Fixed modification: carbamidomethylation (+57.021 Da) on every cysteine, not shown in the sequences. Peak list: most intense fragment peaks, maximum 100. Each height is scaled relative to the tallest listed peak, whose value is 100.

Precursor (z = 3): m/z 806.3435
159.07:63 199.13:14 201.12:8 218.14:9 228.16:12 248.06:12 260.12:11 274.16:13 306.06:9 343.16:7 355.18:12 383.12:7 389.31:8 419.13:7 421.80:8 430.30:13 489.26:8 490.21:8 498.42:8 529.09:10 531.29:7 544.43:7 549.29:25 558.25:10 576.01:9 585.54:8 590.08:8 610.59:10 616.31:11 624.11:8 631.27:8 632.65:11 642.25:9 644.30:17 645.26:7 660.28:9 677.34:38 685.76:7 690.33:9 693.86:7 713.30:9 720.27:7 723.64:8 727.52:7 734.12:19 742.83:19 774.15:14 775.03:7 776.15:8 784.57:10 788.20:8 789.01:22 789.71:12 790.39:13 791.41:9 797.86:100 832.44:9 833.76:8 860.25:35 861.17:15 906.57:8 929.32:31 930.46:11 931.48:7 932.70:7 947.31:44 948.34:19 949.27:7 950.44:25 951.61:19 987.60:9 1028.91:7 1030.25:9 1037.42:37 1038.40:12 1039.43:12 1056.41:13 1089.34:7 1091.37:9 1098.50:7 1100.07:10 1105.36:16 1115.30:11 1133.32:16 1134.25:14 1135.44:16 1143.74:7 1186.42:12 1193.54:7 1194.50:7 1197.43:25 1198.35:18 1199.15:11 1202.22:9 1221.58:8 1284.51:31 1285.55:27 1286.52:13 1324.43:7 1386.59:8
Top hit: ARESAESESWSCSCIQCELK, 99%
Modifications: only the fixed ones
Molecular formula: C96H153N29O38S3
Monoisotopic mass: 2416.0093 Da
Error: -0.3 ppm
Bond coverage: 14 of 19
Protein's organism: Homo sapiens
Residues whose order the peaks leave open: A1-R2, E3-S4, A5-E6, S7-E8, L19-K20
Fragment assignments: 159.07 = Imm-W | 228.16 = b2 | 260.12 = y2 | 389.31 = y3 | 531.29 = y4-H2O | 549.29 = y4 | 558.25 = b10-H2O²⁺ | 610.59 = b11²⁺ | 616.31 = a6 | 644.30 = b6 | 645.26 = b6 M+1 | 660.28 = y5-NH3 | 677.34 = y5 | 713.30 = b7-H2O | 734.12 = b13²⁺ | 790.39 = y6 | 791.41 = y6 M+1 | 860.25 = b8 | 861.17 = b8 M+1 | 929.32 = b9-H2O | 930.46 = b9-H2O M+1 | 947.31 = b9 | 948.34 = b9 M+1 | 950.44 = y7 | 951.61 = y7 M+1 | 987.60 = y16²⁺ | 1037.42 = y8 | 1038.40 = y8 M+1 | 1197.43 = y9 | 1198.35 = y9 M+1 | 1284.51 = y10 | 1285.55 = y10 M+1

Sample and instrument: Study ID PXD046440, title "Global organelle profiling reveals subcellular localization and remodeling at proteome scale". Organisms in this study: Homo sapiens and Human coronavirus OC43. The study maps the subcellular location of human proteins by immuno-capture of organelles and subcellular structures from HEK293 cells carrying CRISPR-introduced endogenous tags, followed by mass spectrometry. It also profiles how protein localization changes after infection with coronavirus OC43. A centrifugation-based nuclear/organelle/cytosol fractionation complements the immunoprecipitations. The sample: strain: HEK293; material: cells. Peptides were produced with trypsin as the protease. Mass spectrometer Orbitrap Fusion Lumos, fragmentation HCD. Fragment masses are of low resolution, good to about 0.5 m/z.